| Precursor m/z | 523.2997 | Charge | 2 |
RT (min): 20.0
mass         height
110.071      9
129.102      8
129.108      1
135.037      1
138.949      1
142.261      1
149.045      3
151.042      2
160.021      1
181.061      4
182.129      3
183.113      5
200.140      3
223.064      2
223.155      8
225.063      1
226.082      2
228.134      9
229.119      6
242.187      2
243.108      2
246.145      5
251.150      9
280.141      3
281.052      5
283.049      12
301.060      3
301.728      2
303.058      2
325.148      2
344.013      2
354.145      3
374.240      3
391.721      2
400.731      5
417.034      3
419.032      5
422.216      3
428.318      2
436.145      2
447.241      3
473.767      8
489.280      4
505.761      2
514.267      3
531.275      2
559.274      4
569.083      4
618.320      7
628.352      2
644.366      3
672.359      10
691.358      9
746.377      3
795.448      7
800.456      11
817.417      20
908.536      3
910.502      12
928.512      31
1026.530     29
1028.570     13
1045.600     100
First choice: HLNGHIKQV
P(correct): 99%
Mods: none; Error: +1.9 ppm; From protein: POZ-, AT hook-, and zinc finger-containing protein 1 (PATZ1, Q9HBE1); Species: Homo sapiens; Precursor neutral mass: 1044.585 Da
Fragment ions:
110.071  imm(H)
223.155  a2
228.134  y2-H2O
229.119  y2-NH3
246.145  y2
251.150  b2
280.141  b5²⁺
374.240  y3
391.721  b7-H2O²⁺
400.731  b7²⁺
422.216  b4
531.275  a5
559.274  b5
644.366  a6
672.359  b6
795.448  y7
800.456  b7
908.536  y8
910.502  b8-H2O
928.512  b8

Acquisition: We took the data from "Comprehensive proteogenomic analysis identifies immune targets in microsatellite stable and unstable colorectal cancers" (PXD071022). Source organism: Homo sapiens. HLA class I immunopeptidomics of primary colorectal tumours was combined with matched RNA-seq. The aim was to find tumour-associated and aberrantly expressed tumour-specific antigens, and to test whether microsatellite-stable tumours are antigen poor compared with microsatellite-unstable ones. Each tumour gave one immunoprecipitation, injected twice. Sample details: material: primary tumor tissue (colon); clinical group: colorectal adenocarcinoma; extract: HLA class I peptides (W6/32 immunoprecipitation). The peptides went into the measurement without being digested by a protease. The experiment used Orbitrap Ascend as its mass spectrometer.